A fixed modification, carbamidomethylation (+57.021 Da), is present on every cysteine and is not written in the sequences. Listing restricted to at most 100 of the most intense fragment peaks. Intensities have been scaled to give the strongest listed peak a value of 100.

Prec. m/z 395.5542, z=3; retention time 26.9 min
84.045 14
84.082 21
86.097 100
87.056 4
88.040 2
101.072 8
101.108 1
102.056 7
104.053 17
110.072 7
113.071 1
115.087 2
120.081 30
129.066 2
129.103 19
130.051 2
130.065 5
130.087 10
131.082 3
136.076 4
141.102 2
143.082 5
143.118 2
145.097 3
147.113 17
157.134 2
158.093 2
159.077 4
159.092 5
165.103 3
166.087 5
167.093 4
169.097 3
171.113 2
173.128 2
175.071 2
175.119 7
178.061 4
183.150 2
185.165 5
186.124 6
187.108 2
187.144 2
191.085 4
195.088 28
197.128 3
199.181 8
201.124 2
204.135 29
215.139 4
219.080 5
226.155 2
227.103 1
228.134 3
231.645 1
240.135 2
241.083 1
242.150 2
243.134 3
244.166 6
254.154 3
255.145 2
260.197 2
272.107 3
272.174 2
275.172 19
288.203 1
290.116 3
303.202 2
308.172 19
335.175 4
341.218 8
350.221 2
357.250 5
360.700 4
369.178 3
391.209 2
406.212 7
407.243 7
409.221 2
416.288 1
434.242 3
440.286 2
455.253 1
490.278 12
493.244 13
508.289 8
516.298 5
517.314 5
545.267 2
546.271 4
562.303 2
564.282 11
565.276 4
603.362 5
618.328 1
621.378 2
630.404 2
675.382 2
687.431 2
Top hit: GHIVTIASMAGK (prob. 0.80); GHLVTIASMAGK (prob. 0.20)
The I/L forms fit the peaks equally well.
Peaks accounted for for the first candidate: 86.10 [L/I immonium]; 204.14 [y2]; 195.09 [b2]; 84.08 [K-NH3 immonium]; 275.17 [y3]; 129.10 [y1-H2O]; 308.17 [b3]; 147.11 [y1]; 104.05 [M immonium]; 493.24 [y5]; 490.28 [b5-H2O]; 564.28 [y6]; 130.09 [y1-NH3]; 508.29 [b5]; 101.07 [internal AG-CO]; 407.24 [b4]; 110.07 [H immonium]; 406.21 [y4]; 186.12 [y2-H2O]; 219.08 [internal SM]; 603.36 [b6-H2O]; 167.09 [a2]; 546.27 [y6-H2O]; 159.08 [internal AS]; 215.14 [internal TI]; 191.09 [internal SM-CO]; 272.11 [internal ASM-H2O]; 131.08 [internal AS-CO]; 197.13 [internal TI-H2O]; 290.12 [internal ASM]; 129.07 [internal AG]; 187.11 [y2-NH3]; 187.14 [internal TI-CO]; 350.22 [internal HIV]; 201.12 [internal VT]; 173.13 [internal VT-CO]; 621.38 [b6]; 101.11 [K immonium]

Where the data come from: The protein sample was treated with trypsin for digestion. The fragmentation method was HCD.